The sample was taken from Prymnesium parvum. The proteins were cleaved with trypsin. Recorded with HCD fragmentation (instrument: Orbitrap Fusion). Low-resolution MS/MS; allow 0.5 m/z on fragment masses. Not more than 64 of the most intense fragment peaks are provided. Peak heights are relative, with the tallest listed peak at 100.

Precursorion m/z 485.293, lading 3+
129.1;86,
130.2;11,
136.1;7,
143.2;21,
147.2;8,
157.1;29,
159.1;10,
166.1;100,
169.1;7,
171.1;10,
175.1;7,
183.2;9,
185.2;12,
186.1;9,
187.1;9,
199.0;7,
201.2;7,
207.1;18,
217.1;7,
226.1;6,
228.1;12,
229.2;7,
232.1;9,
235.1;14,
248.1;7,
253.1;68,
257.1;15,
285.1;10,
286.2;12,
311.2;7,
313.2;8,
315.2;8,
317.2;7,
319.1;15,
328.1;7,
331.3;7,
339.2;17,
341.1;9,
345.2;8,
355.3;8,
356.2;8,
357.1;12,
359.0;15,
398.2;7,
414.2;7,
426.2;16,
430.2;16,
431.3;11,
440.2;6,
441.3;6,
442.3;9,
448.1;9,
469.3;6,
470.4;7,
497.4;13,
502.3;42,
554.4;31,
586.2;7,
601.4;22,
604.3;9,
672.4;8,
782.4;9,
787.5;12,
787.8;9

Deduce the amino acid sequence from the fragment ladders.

The precursor appears at m/z 485.293 with charge 3+; its neutral mass is 1452.857 Da.

With water plus a proton (19.018) as the starting point, the y ladder from the C-terminus reads:
y1 147.2: +128.2 = K/Q
y3 317.2: +170.0 = possibly A + V, or G + L/I
y4 431.3: +114.1 = N
y5 502.3: +71.0 = A
y6 601.4: +99.1 = V
y7 672.4: +71.0 = A
y8 787.5: +115.1 = D
Last y ion to MH+: 666.4 = residues left unassigned

The b ions, taken from the N-terminus, build up from a proton (1.007):
b ion 313.2: +312.2 = perhaps R + R
b ion 426.2: +113.0 = L/I
b ion 497.4: +71.2 = A
b ion 554.4: +57.0 = G

Between the cleavages of b 554.4 and y 787.5, by the precursor mass: 113.0 = L/I

What the steps support is (312.2 Da)LAGLDAVAN(170.0 Da)(K/Q); they leave the rest open. L is written for L/I.

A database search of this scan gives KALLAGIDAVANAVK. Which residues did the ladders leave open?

- KAL: calculated 312.216, observed 312.2
- AV: calculated 170.106, observed 170.0
Whole peptide: calculated 1452.866 Da, measured 1452.857.

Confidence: very high, 99%
Fragment assignments: 129.1 -> y1-18, 147.2 -> y1, 157.1 -> b3^2, 159.1 -> y3^2, 183.2 -> b2-17, 313.2 -> b3, 317.2 -> y3, 426.2 -> b4, 431.3 -> y4, 469.3 -> a5, 497.4 -> b5, 502.3 -> y5, 554.4 -> b6, 601.4 -> y6, 672.4 -> y7, 787.5 -> y8